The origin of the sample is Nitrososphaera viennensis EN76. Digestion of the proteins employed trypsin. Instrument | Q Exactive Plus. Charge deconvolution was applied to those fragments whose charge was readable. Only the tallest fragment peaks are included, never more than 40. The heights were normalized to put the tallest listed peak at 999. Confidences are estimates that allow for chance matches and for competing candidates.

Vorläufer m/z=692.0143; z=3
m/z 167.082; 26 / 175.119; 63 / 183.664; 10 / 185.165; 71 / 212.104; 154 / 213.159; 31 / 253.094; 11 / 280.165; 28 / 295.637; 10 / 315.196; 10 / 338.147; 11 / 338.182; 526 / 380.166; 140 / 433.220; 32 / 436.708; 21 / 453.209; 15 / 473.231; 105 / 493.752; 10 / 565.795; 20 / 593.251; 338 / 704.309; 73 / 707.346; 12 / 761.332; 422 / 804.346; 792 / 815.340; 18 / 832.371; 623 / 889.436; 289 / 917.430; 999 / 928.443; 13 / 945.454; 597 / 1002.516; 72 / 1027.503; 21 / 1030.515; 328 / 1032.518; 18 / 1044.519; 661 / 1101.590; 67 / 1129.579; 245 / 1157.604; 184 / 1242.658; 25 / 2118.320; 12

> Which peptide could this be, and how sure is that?
RFEC[Carbamidomethyl]PNIIVIAGNHDYR
Posterior probability: 99%

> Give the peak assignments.
y1 = 175.119, internal IV-CO = 185.165, internal PN = 212.104, internal IV = 213.159, internal HD = 253.094, y4^2 = 295.637, y2 = 338.182, internal AGNH = 380.166, b3 = 433.220, y3 = 453.209, y8^2 = 473.231, b4 = 593.251, y5 = 704.309, y6 = 761.332, b6 = 804.346, y7-NH3 = 815.340, y7 = 832.371, a7 = 889.436, b7 = 917.430, y8 = 945.454, a8 = 1002.516, y9-NH3 = 1027.503, b8 = 1030.515, y9 = 1044.519, a9 = 1101.590, b9 = 1129.579, y10 = 1157.604, b10 = 1242.658

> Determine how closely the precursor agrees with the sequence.
Computed m/z 692.0144, giving -0.2 ppm error.

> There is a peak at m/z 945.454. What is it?
The identity of the m/z 945.454 peak is y8: the last 8 residues (IAGNHDYR), charge 1+.